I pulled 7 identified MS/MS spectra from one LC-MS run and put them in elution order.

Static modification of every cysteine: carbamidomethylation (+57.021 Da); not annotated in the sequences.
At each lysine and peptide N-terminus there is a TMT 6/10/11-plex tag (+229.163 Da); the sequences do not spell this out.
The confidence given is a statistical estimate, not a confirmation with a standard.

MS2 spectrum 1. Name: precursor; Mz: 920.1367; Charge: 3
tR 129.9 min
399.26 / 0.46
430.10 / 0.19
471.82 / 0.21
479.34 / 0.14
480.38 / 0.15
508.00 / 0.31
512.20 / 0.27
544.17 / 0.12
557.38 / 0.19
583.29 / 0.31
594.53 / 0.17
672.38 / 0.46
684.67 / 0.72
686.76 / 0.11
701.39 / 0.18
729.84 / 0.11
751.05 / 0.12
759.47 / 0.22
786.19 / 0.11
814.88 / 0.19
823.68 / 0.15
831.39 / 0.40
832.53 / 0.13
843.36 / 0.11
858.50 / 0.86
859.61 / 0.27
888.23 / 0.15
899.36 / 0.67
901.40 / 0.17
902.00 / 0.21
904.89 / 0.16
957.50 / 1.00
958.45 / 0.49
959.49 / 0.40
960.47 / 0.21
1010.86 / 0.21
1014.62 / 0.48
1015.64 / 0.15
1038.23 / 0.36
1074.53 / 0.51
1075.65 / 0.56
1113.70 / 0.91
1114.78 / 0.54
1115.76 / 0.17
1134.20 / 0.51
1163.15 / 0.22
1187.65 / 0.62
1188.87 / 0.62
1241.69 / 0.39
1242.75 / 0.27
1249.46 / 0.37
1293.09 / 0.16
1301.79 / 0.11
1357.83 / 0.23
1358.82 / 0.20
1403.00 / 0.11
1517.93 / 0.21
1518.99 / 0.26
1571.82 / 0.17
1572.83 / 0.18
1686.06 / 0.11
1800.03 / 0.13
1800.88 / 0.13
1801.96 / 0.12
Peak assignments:
| m/z | ion |
|---|---|
| 399.26 | y3+ +HSR |
| 512.20 | y4+ +I |
| 583.29 | y5+ +A |
| 831.39 | y7+ +FT |
| 480.38 | y8++ +Q |
| 1074.53 | y9+ +D |
| 1187.65 | y10+ +L |
| 594.53 | y10++ |
| 1357.83 | y12+ +GI |
| 1517.93 | y13+ +C |
| 759.47 | y13++ |
| 823.68 | y14++ +Q |
| 901.40 | y16++ +GV |
| 672.38 | b4+ |
| 858.50 | b5+ +W |
| 957.50 | b6+ +V |
| 479.34 | b6++ |
| 1014.62 | b7+ +G |
| 508.00 | b7++ |
| 1113.70 | b8+ +V |
| 557.38 | b8++ |
| 1241.69 | b9+ +Q |
| 701.39 | b10++ +C |
| 729.84 | b11++ +G |
| 1571.82 | b12+ +I |
| 843.36 | b13++ +L |
| 1800.03 | b14+ +D |
| 1038.23 | b16++ +QF |
| 1249.46 | b20++ |
| 1293.09 | b21++ +S |
| 832.53 | y7+ isotope |
| 859.61 | b5+ isotope |
| 958.45 | b6+ isotope |
| 1015.64 | b7+ isotope |
| 1114.78 | b8+ isotope |
| 1242.75 | b9+ isotope |
| 1358.82 | y12+ isotope |
| 1572.83 | b12+ isotope |
| 1800.88 | b14+ isotope |
Peptide matches:
1. AENQWVGVQCGILDQFTAIHSR	0.99
Protein: Galactokinase (PAPYR_6471, A0ABQ8UHN6)
Measured neutral mass: 2757.388 Da
Order taken from the database: A1-Q4

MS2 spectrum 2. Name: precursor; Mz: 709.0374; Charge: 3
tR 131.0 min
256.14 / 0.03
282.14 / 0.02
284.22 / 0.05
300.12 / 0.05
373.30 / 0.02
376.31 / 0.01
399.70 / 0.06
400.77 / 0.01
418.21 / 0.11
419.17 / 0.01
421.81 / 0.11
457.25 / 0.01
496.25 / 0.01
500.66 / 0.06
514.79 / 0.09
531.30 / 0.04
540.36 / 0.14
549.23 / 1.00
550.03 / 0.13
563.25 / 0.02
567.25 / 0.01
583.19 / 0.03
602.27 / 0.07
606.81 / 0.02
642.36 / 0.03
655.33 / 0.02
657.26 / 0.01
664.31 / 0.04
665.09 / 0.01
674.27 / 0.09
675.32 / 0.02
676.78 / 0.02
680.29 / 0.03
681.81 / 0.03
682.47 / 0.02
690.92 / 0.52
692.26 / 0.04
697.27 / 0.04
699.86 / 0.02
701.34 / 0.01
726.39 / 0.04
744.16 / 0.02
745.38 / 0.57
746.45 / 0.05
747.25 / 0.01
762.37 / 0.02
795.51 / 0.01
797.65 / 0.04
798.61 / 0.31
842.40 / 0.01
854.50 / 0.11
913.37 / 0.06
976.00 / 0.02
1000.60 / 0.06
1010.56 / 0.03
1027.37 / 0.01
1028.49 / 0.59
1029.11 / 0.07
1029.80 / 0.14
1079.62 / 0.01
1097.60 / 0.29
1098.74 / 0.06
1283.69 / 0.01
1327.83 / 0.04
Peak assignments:
| m/z | ion |
|---|---|
| 418.21 | y3+ +NER |
| 531.30 | y4+ +L |
| 602.27 | y5+ +A |
| 798.61 | y7+ +PV |
| 399.70 | y7++ |
| 913.37 | y8+ +D |
| 500.66 | y9++ +S |
| 1097.60 | y10+ +P |
| 549.23 | y10++ |
| 1283.69 | y11+ +W |
| 642.36 | y11++ |
| 690.92 | y12++ +P |
| 726.39 | y13++ +A |
| 674.27 | b4+ |
| 745.38 | b5+ +A |
| 421.81 | b6++ +P |
| 1028.49 | b7+ +W |
| 514.79 | b7++ |
| 664.31 | b10++ +PSD |
| 762.37 | b12++ +PV |
| 854.50 | b14++ +AL |
| 540.36 | y10-H2O++ |
| 681.81 | y12-H2O++ |
| 1010.56 | b7-H2O+ |
| 655.33 | b10-H2O++ |
| 419.17 | y3+ isotope |
| 675.32 | b4+ isotope |
| 746.45 | b5+ isotope |
| 1098.74 | y10+ isotope |
Peptide matches:
1. AMLEAPWPSDPVALNER	0.99
Protein: Narbonolide/10-deoxymethynolide synthase PikA1 (PAPYR_8948, A0ABQ8U9J5)
Measured neutral mass: 2124.090 Da
Order taken from the database: A1-E4, P11-V12, N15-R17

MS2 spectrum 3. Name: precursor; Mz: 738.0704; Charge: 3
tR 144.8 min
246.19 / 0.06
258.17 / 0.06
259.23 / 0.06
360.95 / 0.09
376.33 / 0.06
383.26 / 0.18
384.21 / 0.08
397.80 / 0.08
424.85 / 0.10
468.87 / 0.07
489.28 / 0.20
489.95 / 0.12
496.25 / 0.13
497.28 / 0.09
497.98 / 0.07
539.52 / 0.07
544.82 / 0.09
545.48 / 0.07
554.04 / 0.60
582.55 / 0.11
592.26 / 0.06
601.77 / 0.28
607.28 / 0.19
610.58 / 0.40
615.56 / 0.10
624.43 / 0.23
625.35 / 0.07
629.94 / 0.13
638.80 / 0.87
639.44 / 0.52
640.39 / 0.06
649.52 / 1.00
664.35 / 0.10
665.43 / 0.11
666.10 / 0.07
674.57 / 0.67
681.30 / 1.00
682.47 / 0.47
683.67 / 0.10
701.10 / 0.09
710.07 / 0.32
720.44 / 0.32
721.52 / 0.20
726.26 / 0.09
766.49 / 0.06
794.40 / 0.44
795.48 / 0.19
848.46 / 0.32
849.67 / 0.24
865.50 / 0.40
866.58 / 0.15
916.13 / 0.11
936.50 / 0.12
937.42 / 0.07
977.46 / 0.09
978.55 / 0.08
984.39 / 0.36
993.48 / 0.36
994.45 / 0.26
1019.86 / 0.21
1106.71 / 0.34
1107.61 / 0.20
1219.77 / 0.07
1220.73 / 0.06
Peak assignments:
| m/z | ion |
|---|---|
| 246.19 | y2+ +AR |
| 383.26 | y3+ +H |
| 496.25 | y4+ +L |
| 624.43 | y5+ +Q |
| 681.30 | y6+ +G |
| 794.40 | y7+ +L |
| 397.80 | y7++ |
| 865.50 | y8+ +A |
| 936.50 | y9+ +A |
| 468.87 | y9++ |
| 993.48 | y10+ +G |
| 554.04 | y11++ +L |
| 607.28 | b3+ +FTE |
| 720.44 | b4+ +I |
| 360.95 | b4++ |
| 848.46 | b5+ +Q |
| 977.46 | b6+ +E |
| 1219.77 | b8+ +EL |
| 638.80 | b9++ +G |
| 674.57 | b10++ +A |
| 710.07 | b11++ +A |
| 766.49 | b12++ +L |
| 984.39 | b16++ |
| 1019.86 | b17++ +A |
| 664.35 | y6-NH3+ |
| 629.94 | b9-H2O++ |
| 665.43 | b10-H2O++ |
| 701.10 | b11-H2O++ |
| 1106.71 | y11+ or b7+ |
| 625.35 | y5+ isotope |
| 682.47 | y6+ isotope |
| 721.52 | b4+ isotope |
| 795.48 | y7+ isotope |
| 866.58 | y8+ isotope |
| 937.42 | y9+ isotope |
| 994.45 | y10+ isotope |
| 1220.73 | b8+ isotope |
Peptide matches:
1. FTEIQEELGAALGQLHAR	0.99
Protein: Elongation factor 1-alpha 1 (PAPYR_2100, A0ABQ8URP2)
Measured neutral mass: 2211.189 Da
Order taken from the database: F1-E3

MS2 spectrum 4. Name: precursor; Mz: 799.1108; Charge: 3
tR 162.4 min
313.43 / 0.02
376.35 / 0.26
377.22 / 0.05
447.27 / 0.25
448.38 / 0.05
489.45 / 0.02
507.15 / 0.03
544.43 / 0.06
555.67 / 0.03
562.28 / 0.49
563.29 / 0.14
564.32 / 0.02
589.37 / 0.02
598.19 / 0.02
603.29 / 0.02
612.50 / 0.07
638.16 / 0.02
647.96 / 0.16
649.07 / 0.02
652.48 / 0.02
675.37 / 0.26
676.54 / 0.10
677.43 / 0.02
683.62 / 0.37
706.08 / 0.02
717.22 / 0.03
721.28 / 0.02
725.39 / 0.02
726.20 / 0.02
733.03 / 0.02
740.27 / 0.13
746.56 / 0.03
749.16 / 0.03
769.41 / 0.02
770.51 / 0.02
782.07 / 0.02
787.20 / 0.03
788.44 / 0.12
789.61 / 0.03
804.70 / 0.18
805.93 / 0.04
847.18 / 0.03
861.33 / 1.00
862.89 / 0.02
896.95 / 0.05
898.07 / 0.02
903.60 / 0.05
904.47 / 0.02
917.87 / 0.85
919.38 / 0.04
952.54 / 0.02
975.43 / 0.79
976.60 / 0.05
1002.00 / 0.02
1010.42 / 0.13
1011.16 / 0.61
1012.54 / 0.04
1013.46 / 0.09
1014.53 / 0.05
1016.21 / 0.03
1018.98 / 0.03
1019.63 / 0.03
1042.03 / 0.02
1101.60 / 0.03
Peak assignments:
| m/z | ion |
|---|---|
| 376.35 | y1+ +K |
| 447.27 | y2+ +A |
| 562.28 | y3+ +D |
| 675.37 | y4+ +L |
| 788.44 | y5+ +L |
| 1101.60 | y8+ +ALE |
| 1013.46 | b6+ |
| 612.50 | b8++ +PI |
| 647.96 | b9++ +A |
| 683.62 | b10++ +A |
| 804.70 | b12++ +LE |
| 861.33 | b13++ +L |
| 917.87 | b14++ +L |
| 975.43 | b15++ +D |
| 1010.42 | b16++ +A |
| 770.51 | y5-H2O+ |
| 1012.54 | y7-H2O+ |
| 740.27 | b11++ or y12-H2O++ |
| 377.22 | y1+ isotope |
| 448.38 | y2+ isotope |
| 563.29 | y3+ isotope |
| 676.54 | y4+ isotope |
| 789.61 | y5+ isotope |
| 1014.53 | b6+ isotope |
Peptide matches:
1. HWVDMDPIAALELLDAK	0.99
Protein: Phosphatidylinositol 3-kinase 1 (PAPYR_272, A0ABQ8UWS0)
Measured neutral mass: 2394.311 Da
Order taken from the database: H1-D6, P7-I8, L11-E12

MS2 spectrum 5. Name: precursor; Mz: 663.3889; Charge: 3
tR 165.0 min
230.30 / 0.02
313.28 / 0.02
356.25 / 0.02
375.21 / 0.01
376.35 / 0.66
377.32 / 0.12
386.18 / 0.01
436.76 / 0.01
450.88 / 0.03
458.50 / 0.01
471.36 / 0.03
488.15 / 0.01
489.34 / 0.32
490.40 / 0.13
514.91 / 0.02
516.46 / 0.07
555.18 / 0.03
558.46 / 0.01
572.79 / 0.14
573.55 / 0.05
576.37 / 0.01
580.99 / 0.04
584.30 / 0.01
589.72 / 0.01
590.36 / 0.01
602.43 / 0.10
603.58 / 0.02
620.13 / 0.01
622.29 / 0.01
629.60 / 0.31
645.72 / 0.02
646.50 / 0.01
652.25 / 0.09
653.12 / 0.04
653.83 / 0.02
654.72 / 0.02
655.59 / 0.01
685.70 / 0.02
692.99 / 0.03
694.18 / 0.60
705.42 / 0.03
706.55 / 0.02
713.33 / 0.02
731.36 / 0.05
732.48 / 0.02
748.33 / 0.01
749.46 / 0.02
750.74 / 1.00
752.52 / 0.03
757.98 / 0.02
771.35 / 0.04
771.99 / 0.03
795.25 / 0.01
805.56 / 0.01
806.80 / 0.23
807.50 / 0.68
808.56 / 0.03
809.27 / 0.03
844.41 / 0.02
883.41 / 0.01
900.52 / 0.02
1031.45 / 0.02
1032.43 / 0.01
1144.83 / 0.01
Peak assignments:
| m/z | ion |
|---|---|
| 376.35 | y1+ +K |
| 489.34 | y2+ +L |
| 602.43 | y3+ +L |
| 731.36 | y4+ +E |
| 771.35 | b6+ |
| 450.88 | b7++ +E |
| 516.46 | b8++ +M |
| 572.79 | b9++ +L |
| 629.60 | b10++ +L |
| 694.18 | b11++ +E |
| 750.74 | b12++ +L |
| 471.36 | y2-H2O+ |
| 713.33 | y4-H2O+ |
| 806.80 | b13++ or y13-H2O++ |
| 377.32 | y1+ isotope |
| 490.40 | y2+ isotope |
| 603.58 | y3+ isotope |
| 732.48 | y4+ isotope |
Peptide matches:
1. EAAAQAEMLLELLK	0.99
Protein: Vam6/Vps39-like protein vacuolar protein sorting-associated protein 39 (PAPYR_5100, A0ABQ8ULC7)
Measured neutral mass: 1987.145 Da
Order taken from the database: E1-A6

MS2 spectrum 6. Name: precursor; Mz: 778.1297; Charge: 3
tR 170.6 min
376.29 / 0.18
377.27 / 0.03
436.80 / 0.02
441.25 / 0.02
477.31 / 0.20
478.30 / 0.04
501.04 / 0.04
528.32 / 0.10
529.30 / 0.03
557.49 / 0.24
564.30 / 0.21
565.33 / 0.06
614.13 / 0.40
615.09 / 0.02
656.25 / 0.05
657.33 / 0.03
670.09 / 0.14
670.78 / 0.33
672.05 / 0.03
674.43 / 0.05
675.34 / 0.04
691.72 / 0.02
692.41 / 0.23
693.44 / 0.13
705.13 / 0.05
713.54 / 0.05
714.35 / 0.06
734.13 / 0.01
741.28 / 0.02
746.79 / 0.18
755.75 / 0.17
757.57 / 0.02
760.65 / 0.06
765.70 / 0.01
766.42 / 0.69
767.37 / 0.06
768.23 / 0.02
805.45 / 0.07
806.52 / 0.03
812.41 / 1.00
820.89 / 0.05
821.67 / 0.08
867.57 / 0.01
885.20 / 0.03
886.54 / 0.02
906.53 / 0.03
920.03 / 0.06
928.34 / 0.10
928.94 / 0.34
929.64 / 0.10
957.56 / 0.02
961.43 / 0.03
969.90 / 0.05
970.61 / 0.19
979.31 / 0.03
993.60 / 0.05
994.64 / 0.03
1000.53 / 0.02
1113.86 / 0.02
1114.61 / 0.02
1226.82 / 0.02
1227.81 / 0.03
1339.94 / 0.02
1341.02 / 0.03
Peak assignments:
| m/z | ion |
|---|---|
| 376.29 | y1+ +K |
| 477.31 | y2+ +T |
| 564.30 | y3+ +S |
| 692.41 | y4+ +Q |
| 805.45 | y5+ +L |
| 906.53 | y6+ +T |
| 993.60 | y7+ +S |
| 1000.53 | b7+ |
| 557.49 | b8++ +I |
| 614.13 | b9++ +I |
| 670.78 | b10++ +I |
| 820.89 | b13++ +STL |
| 885.20 | b14++ +Q |
| 928.94 | b15++ +S |
| 674.43 | y4-H2O+ |
| 377.27 | y1+ isotope |
| 478.30 | y2+ isotope |
| 565.33 | y3+ isotope |
| 693.44 | y4+ isotope |
| 806.52 | y5+ isotope |
| 994.64 | y7+ isotope |
Peptide matches:
1. AQLQAMQIIISTLQSTK	0.99
Protein: Vacuolar protein sorting-associated protein 35 (PAPYR_12477, A0ABQ8U1U7)
Measured neutral mass: 2331.367 Da
Order taken from the database: A1-Q7

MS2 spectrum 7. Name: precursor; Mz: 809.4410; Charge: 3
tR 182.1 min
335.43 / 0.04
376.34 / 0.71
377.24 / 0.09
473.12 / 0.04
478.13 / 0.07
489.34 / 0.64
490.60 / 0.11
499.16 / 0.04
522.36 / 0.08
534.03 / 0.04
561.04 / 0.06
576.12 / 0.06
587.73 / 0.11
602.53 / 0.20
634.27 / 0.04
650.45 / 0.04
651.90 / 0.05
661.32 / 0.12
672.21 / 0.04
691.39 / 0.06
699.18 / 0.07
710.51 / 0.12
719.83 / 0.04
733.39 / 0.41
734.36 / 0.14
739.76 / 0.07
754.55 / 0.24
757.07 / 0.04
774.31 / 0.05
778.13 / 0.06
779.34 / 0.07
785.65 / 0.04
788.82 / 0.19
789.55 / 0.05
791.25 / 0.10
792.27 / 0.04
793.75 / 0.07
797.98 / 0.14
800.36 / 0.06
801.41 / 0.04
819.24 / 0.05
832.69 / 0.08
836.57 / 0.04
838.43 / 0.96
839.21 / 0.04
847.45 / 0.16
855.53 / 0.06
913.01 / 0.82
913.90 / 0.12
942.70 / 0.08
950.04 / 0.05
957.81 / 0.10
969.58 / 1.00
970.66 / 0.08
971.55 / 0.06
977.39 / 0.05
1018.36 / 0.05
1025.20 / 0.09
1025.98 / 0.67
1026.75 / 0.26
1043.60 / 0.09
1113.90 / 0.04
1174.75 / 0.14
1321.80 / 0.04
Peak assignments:
| m/z | ion |
|---|---|
| 376.34 | y1+ +K |
| 489.34 | y2+ +L |
| 602.53 | y3+ +L |
| 733.39 | y4+ +M |
| 832.69 | y5+ +V |
| 1043.60 | b8+ |
| 522.36 | b8++ |
| 1174.75 | b9+ +M |
| 587.73 | b9++ |
| 1321.80 | b10+ +F |
| 661.32 | b10++ |
| 754.55 | b12++ +DA |
| 797.98 | b13++ +S |
| 847.45 | b14++ +V |
| 913.01 | b15++ +M |
| 969.58 | b16++ +L |
| 1025.98 | b17++ +L |
| 838.43 | b14-H2O++ |
| 377.24 | y1+ isotope |
| 734.36 | y4+ isotope |
Peptide matches:
1. GLDADTQLMFDASVMLLK	0.90
Protein: Carbohydrate-binding family 6 protein (PAPYR_5416, A0ABQ8UME9)
Measured neutral mass: 2425.301 Da
Order taken from the database: G1-L8, D11-A12

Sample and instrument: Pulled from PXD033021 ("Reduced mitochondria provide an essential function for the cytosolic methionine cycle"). Sample species: Paratrimastix pyriformis. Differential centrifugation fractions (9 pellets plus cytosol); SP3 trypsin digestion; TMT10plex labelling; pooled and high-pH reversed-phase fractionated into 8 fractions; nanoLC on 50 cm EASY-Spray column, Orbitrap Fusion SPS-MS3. Sample conditions: material: cells; tmt channels: differential centrifugation subcellular fractions (LOPIT). Digestion: trypsin. Instrument: Orbitrap Fusion, CID. Low-resolution MS/MS; allow 0.5 m/z on fragment masses.